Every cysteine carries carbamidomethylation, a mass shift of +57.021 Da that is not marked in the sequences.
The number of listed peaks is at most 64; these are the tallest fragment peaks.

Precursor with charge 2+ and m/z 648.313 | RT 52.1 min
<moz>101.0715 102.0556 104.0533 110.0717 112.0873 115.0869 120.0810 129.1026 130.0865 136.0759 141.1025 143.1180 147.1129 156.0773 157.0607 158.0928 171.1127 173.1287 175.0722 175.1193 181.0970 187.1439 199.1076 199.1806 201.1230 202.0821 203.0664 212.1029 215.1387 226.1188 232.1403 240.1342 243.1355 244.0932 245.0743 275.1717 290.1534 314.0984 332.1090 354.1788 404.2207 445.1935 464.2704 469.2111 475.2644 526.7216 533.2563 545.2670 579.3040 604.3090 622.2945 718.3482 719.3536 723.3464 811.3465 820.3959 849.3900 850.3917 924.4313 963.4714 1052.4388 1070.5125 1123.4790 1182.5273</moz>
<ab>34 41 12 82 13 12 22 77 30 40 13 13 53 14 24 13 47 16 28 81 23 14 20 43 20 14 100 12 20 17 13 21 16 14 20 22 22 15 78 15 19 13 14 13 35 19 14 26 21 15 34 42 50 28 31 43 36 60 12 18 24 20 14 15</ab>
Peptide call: IGNSLYDEEGAK, 0.99
Mods: none
Molecular formula: C55H86N14O22
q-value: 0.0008
Protein: Probable phosphoglycerate kinase (pgk-1, P91427)
Species: Caenorhabditis elegans
Precursor neutral mass: 1294.611 Da
Annotated peaks:
| m/z | ion |
|---|---|
| 129.1026 | y1-18 |
| 147.1129 | y1 |
| 171.1127 | b2 |
| 102.0556 | E immonium |
| 136.0759 | Y immonium |
| 811.3465 | y7 |
| 130.0865 | y1-17 |
| 275.1717 | y3 |
| 201.1230 | y2-17 |
| 354.1788 | b4-18 |
| 1182.5273 | y11 |
| 533.2563 | y5 |
| 143.1180 | a2 |
| 924.4313 | y8 |
Probably co-isolated: SDELMNEATQR, charge 2, m/z 647.29; its peaks: y1 175.1193, b2 203.0664, b3 332.1090, b4 445.1935, y4 475.2644, y5 604.3090, y6 718.3482, y7 849.3900

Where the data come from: The study's record names Caenorhabditis elegans and Homo sapiens. Enzyme used for proteolysis: trypsin. The instrument was Q Exactive HF, and the fragmentation method was HCD.